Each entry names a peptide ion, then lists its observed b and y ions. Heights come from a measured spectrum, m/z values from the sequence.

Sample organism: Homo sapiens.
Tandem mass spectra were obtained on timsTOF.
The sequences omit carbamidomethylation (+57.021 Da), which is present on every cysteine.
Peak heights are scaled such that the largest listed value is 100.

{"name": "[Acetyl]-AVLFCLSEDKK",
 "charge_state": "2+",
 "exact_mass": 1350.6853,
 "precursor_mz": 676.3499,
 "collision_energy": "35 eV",
 "mz": [213.123, 275.208, 326.207, 390.235, 473.276, 519.277, 606.309, 633.307, 719.393, 879.424, 1026.492, 1139.577],
 "RelativeIntensity": [49, 90, 50, 24, 18, 42, 17, 38, 40, 100, 76, 55],
 "ann": ["b2+", "y2+", "b3+", "y3+", "b4+", "y4+", "y5+", "b5+", "y6+", "y7+", "y8+", "y9+"]}

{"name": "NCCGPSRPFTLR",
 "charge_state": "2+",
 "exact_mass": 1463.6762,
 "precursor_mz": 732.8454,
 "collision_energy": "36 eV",
 "mz": [288.203, 435.112, 492.133, 633.372, 832.319, 876.505, 1177.488, 1290.572],
 "RelativeIntensity": [100, 64, 56, 52, 44, 72, 45, 36],
 "ann": ["y2+", "b3+", "b4+", "y5+", "b7+", "y7+", "b10+", "b11+"]}

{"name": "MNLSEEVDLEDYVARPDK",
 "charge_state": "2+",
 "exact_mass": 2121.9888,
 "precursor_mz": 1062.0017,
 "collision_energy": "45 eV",
 "mz": [359.175, 359.193, 446.207, 515.294, 575.249, 586.331, 685.399, 704.292, 803.360, 848.462, 918.387, 963.489, 1031.471, 1092.532, 1160.514, 1205.616, 1275.541, 1320.643, 1419.711],
 "RelativeIntensity": [54, 100, 79, 68, 40, 62, 83, 59, 58, 36, 97, 52, 46, 84, 27, 32, 44, 23, 24],
 "ann": ["b3+", "y3+", "b4+", "y4+", "b5+", "y5+", "y6+", "b6+", "b7+", "y7+", "b8+", "y8+", "b9+", "y9+", "b10+", "y10+", "b11+", "y11+", "y12+"]}

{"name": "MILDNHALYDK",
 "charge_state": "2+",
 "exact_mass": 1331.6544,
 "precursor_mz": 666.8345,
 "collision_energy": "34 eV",
 "mz": [262.140, 473.243, 538.287, 609.324, 746.383, 860.426, 908.466, 975.453, 1071.529, 1088.537],
 "RelativeIntensity": [100, 96, 54, 47, 63, 57, 39, 36, 60, 91],
 "ann": ["y2+", "b4+", "y4+", "y5+", "y6+", "y7+", "b8+", "y8+", "b9+", "y9+"]}

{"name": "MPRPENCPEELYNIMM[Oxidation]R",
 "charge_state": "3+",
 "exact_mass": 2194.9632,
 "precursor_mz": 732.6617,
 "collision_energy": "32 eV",
 "mz": [322.154, 385.202, 443.189, 453.195, 491.715, 556.237, 566.279, 620.758, 656.307, 677.300, 680.322, 725.340, 736.323, 758.832, 815.853, 843.385, 872.395, 885.371, 937.915, 956.469, 982.423, 1011.433, 1032.969, 1085.512, 1111.466, 1214.554, 1240.509],
 "RelativeIntensity": [37, 30, 77, 22, 33, 29, 100, 32, 14, 17, 44, 14, 64, 32, 24, 16, 29, 36, 42, 33, 32, 44, 49, 21, 31, 17, 27],
 "ann": ["y2+", "b3+", "b7++", "y3+", "b8++", "b9++", "y4+", "b10++", "y10++", "b11++", "y5+", "b6+", "y11++", "b12++", "b13++", "y6+", "b14++", "b7+", "b15++", "y7+", "b8+", "b16++", "y16++", "y8+", "b9+", "y9+", "b10+"]}

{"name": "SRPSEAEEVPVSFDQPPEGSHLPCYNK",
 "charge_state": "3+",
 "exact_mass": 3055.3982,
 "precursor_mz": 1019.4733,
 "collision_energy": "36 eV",
 "mz": [681.302, 757.348, 763.856, 794.387, 985.458, 1075.499, 1181.580, 1188.559],
 "RelativeIntensity": [52, 57, 50, 33, 100, 44, 54, 80],
 "ann": ["y5+", "b7+", "y13++", "y6+", "b9+", "y9+", "b11+", "b22++"]}